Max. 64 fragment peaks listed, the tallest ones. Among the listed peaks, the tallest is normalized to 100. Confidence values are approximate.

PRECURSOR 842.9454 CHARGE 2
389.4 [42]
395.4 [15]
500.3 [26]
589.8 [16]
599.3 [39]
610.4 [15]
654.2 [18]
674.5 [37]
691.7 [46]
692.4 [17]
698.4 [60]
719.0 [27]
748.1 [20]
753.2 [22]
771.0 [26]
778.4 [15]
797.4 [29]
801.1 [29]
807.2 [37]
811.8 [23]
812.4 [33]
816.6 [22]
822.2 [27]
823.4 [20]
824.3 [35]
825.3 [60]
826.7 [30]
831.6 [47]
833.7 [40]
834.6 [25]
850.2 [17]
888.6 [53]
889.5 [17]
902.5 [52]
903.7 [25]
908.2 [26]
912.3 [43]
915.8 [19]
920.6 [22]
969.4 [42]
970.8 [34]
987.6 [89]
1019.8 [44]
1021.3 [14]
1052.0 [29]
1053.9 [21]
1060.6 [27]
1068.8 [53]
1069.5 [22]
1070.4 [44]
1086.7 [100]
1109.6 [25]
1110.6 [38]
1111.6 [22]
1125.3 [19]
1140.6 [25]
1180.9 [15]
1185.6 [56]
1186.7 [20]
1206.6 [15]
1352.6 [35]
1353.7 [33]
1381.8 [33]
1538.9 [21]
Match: GMDPVVVVDVVLEN[+0.9840]AK - high, 90%
Chemical formula: C74H125N17O25S; Theoretical neutral mass: 1683.8753 Da; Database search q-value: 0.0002; Neutral mass: 1683.876 Da; Residues whose order the peaks leave open: G1-D3, P4-V5, L12-E13, N14-A15
Ion assignments: 674.5 = y6; 888.6 = y8; 987.6 = y9; 1086.7 = y10; 1185.6 = y11; 1381.8 = y13; 691.7 = y13++; 500.3 = b5; 599.3 = b6; 698.4 = b7; 797.4 = b8; 912.3 = b9; 1110.6 = b11; 1352.6 = b13; 1538.9 = b15; 833.7 = precursor-H2O++; 889.5 = y8 iso1; 1111.6 = b11 iso1; 1186.7 = y11 iso1; 1353.7 = b13 iso1

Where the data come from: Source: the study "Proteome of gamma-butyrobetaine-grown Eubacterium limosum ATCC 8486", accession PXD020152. Species sampled: Eubacterium limosum. Sample conditions: strain: ATCC 8486; genome: CP019962.1; material: cells; treatment: gamma-butyrobetaine as growth substrate; dose: 50 mM; medium: defined anaerobic low salt medium. Protein cleavage by trypsin. Acquisition was done on Orbitrap Fusion. Fragments were measured at unit resolution, so match them within 0.5 m/z.